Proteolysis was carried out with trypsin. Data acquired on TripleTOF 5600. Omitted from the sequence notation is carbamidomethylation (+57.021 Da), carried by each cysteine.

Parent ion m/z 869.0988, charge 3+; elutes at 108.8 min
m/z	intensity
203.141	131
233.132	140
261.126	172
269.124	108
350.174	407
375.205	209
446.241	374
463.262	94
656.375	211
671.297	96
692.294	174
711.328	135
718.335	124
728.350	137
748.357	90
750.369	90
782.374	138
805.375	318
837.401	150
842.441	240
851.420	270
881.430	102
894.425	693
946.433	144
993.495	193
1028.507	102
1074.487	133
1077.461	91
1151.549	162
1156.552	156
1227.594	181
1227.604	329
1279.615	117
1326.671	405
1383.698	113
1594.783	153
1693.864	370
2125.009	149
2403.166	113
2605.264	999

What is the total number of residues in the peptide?
The peptide has 27 residues.

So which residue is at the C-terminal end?
Alanine, symbol A.

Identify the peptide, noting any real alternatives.
LFNAPIGEGEQAVGAGTVGSSEAIM[Oxidation]LA (0.99)

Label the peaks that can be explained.
203.141 y(2) +LA, 350.174 y(3) +M[Oxidation], 463.262 y(4) +I, 750.369 y(7) +SEA, 837.401 y(8) +S, 894.425 y(9) +G, 993.495 y(10) +V, 1151.549 y(12) +GT, 1279.615 y(14) +GA, 375.205 b(3) +LFN, 446.241 b(4) +A, 656.375 b(6) +PI, 842.441 b(8) +GE, 1028.507 b(10) +GE, 1156.552 b(11) +Q, 1227.604 b(12) +A, 1326.671 b(13) +V, 1383.698 b(14) +G, 2403.166 b(25), 1594.783 b(17)-H2O, 1693.864 b(18)-H2O, 2125.009 b(23)-H2O, 233.132 int. IM[Oxidation]-CO, 261.126 int. IM[Oxidation]

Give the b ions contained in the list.
b3, b4, b6, b8, b10, b11, b12, b13, b14 and b25.

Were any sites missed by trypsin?
None present.